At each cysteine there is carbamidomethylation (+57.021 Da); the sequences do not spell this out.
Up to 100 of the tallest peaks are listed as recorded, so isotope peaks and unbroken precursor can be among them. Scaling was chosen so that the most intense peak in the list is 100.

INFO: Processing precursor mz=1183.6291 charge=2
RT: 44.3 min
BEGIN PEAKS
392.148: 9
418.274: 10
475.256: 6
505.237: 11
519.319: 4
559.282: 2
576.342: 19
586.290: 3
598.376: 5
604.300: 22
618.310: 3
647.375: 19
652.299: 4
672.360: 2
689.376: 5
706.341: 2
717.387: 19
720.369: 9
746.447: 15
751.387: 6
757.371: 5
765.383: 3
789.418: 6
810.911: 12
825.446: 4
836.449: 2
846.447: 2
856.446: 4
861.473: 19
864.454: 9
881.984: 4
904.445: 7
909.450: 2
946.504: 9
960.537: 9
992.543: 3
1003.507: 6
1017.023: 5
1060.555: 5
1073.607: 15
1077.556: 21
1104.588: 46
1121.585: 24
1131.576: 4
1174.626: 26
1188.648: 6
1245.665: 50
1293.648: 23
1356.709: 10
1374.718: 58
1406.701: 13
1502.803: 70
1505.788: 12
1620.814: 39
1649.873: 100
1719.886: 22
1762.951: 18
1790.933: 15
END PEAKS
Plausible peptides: {"LVFDEIFKEGDLVDVAGTTIGK": "99%"}
Chemical formula: C108H172N24O35 | Error: +0.8 ppm | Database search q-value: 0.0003 | Neutral mass: 2365.244 Da | Stretches of unproven order: L1-V2, F3-D4, T19-K22
Peaks accounted for:
418.274 → y4
519.319 → y5 +T
576.342 → y6 +G
647.375 → y7 +A
746.447 → y8 +V
861.473 → y9 +D
960.537 → y10 +V
1073.607 → y11 +L
1188.648 → y12 +D
1245.665 → y13 +G
1374.718 → y14 +E
1502.803 → y15 +K
1649.873 → y16 +F
825.446 → y16++
1762.951 → y17 +I
881.984 → y17++
946.504 → y18++ +E
1077.556 → y20++ +FD
475.256 → b4
604.300 → b5 +E
717.387 → b6 +I
864.454 → b7 +F
992.543 → b8 +K
1121.585 → b9 +E
1293.648 → b11 +GD
1406.701 → b12 +L
1505.788 → b13 +V
1620.814 → b14 +D
810.911 → b14++
1719.886 → b15 +V
1790.933 → b16 +A
1356.709 → y14-H2O
586.290 → b5-H2O
846.447 → b7-H2O
1017.023 → b19-NH3++
1174.626 → parent-H2O++
392.148 → FDE internal

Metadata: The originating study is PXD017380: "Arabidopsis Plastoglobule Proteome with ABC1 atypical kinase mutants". The sample under study is from Arabidopsis thaliana. The study asks how loss of ABC1 atypical kinases changes the protein composition of chloroplast plastoglobules and thylakoids in Arabidopsis. Wild type and null mutants abc1k1, abc1k3 and abc1k6 were grown on soil, and plastoglobule and thylakoid proteins were separated on two gels (biological replicates). Each lane was cut into gel slices and analysed by label-free LC-MS/MS. Proteins were cut into peptides with trypsin. The instrument in this experiment was Q Exactive.